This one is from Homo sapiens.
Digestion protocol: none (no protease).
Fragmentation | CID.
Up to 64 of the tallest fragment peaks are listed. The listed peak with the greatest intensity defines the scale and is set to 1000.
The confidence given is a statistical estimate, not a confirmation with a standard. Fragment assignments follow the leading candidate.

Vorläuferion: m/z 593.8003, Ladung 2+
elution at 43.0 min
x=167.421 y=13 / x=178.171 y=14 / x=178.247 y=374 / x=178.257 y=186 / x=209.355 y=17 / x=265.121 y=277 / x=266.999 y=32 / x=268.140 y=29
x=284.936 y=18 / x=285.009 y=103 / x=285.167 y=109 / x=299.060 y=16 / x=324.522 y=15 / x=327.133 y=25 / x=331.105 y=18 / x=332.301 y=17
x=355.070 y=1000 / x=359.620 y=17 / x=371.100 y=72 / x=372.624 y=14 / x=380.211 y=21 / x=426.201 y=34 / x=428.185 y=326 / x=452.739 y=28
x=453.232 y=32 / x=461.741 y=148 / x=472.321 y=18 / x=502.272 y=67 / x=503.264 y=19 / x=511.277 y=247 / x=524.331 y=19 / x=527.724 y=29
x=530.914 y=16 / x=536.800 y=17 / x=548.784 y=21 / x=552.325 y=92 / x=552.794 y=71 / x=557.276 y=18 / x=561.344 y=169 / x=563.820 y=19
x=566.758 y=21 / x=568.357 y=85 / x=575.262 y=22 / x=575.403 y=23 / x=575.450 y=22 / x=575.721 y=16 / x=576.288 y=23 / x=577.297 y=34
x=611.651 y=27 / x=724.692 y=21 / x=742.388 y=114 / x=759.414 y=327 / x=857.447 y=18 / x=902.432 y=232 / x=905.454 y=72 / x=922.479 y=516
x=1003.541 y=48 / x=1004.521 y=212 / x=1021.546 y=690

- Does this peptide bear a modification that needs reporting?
  Yes, the peptide is modified: oxidation on M9.

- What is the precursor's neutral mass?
  1185.586 Da, obtained as 2 × (m/z − 1.00728).

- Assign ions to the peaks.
    265.121 y2
  428.185 y3
  902.432 y7
  285.167 b2
  759.414 b6
  380.211 b6^2
  922.479 b7
  461.741 b7^2
  1021.546 b8
  511.277 b8^2
  268.140 b2-NH3
  742.388 b6-NH3
  905.454 b7-NH3
  452.739 b7-H2O^2
  453.232 b7-NH3^2
  1003.541 b8-H2O
  1004.521 b8-NH3
  502.272 b8-H2O^2
  327.133 internal-YY
  426.201 internal-YYV

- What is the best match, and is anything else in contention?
  QRPTIYYVM[+15.9949]
Match probability: 99%
Next best: none in contention

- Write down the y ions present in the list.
  y2, y3 and y7.

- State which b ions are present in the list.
  b2, b6, b7 and b8.